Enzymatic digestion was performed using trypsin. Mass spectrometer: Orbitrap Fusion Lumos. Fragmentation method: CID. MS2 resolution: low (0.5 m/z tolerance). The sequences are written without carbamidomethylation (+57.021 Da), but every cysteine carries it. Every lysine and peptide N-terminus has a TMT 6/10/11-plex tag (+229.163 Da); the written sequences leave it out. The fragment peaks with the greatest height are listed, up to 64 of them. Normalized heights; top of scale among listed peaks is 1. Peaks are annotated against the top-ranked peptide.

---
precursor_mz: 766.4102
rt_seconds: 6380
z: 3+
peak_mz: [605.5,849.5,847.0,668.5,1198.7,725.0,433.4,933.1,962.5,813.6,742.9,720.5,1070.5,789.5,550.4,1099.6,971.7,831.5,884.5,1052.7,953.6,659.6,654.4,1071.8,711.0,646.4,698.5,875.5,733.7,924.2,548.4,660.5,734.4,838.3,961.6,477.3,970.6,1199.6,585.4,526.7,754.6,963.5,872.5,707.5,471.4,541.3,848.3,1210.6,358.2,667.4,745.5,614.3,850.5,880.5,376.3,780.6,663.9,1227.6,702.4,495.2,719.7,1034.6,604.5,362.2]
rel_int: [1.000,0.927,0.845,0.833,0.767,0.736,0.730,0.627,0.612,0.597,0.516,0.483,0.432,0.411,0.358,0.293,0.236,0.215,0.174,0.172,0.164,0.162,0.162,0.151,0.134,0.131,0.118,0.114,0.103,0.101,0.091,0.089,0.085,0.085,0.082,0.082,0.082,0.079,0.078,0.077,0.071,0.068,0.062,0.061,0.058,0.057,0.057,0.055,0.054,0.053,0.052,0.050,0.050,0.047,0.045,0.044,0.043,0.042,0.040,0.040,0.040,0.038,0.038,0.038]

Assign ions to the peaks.
376.3 is y1+ +K, 433.4 is y2+ +G, 548.4 is y3+ +D, 605.5 is y4+ +G, 720.5 is y5+ +D, 849.5 is y6+ +E, 962.5 is y7+ +L, 1099.6 is y8+ +H, 550.4 is y8++, 1227.6 is y9+ +Q, 614.3 is y9++, 663.9 is y10++ +V, 707.5 is y11++ +S, 742.9 is y12++ +A, 970.6 is y16++, 471.4 is b2+ +QL, 585.4 is b3+ +N, 698.5 is b4+ +L, 813.6 is b5+ +D, 884.5 is b6+ +A, 971.7 is b7+ +S, 1070.5 is b8+ +V, 1198.7 is b9+ +Q, 668.5 is b10++ +H, 725.0 is b11++ +L, 789.5 is b12++ +E, 847.0 is b13++ +D, 875.5 is b14++ +G, 933.1 is b15++ +D, 702.4 is y5-H2O+, 831.5 is y6-H2O+, 541.3 is y8-H2O++, 953.6 is b7-H2O+, 1052.7 is b8-H2O+, 659.6 is b10-H2O++, 780.6 is b12-H2O++, 838.3 is b13-H2O++, 924.2 is b15-H2O++, 961.6 is b16++ or y16-H2O++, 850.5 is y6+ iso1, 963.5 is y7+ iso1, 1199.6 is b9+ iso1

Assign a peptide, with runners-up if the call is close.
QLNLDASVQHLEDGDGK
Chance of being right: 99%

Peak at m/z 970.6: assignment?
For m/z 970.6, the assignment is y16++: the last 16 residues (LNLDASVQHLEDGDGK), charge 2+.

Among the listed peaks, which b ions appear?
b2, b3, b4, b5, b6, b7, b8, b9, b10, b11, b12, b13, b14 and b15.

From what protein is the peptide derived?
tRNA-splicing endonuclease subunit Sen54 (TSEN54, Q7Z6J9), residues 183 to 199.